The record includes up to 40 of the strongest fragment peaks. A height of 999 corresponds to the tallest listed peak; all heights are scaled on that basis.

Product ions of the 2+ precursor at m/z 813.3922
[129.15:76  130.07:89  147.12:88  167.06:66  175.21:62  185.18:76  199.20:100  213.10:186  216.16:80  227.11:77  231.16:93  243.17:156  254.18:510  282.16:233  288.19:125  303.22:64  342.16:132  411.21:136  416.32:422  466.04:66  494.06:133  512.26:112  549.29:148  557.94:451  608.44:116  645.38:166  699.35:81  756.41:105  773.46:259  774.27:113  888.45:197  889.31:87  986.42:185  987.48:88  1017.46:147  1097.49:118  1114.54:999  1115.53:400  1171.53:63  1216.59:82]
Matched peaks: 147.12 = y1, 303.22 = y2, 416.32 = y3, 645.38 = y5, 773.46 = y6, 888.45 = y7, 1017.46 = y8, 1114.54 = y9, 557.94 = y9++, 608.44 = y10++, 282.16 = b3, 411.21 = b4, 512.26 = b5, 129.15 = y1-H2O, 130.07 = y1-NH3, 756.41 = y6-NH3, 1097.49 = y9-NH3, 254.18 = a3, 774.27 = y6 iso1, 889.31 = y7 iso1, 1115.53 = y9 iso1
Match: [-17.0265]-QGIETPEDQNDLRK
How sure: confident
Competing matches: none found
Molecular formula: C67H108N20O27; Precursor mass error: +0.3 ppm; Explained intensity: 71%; Taxon: Mus musculus; Neutral mass: 1624.770 Da; Order taken from the database: Q1-I3, N10-D11

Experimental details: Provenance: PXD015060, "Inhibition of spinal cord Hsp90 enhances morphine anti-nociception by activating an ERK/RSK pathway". Sample source (organism): Mus musculus. Recorded for this sample: material: spinal cord lysate; extract: SDS-PAGE gel slice, in-gel trypsin digest. Analysis was carried out on Orbitrap Fusion Lumos. Expect fragment mass errors of up to 0.5 m/z.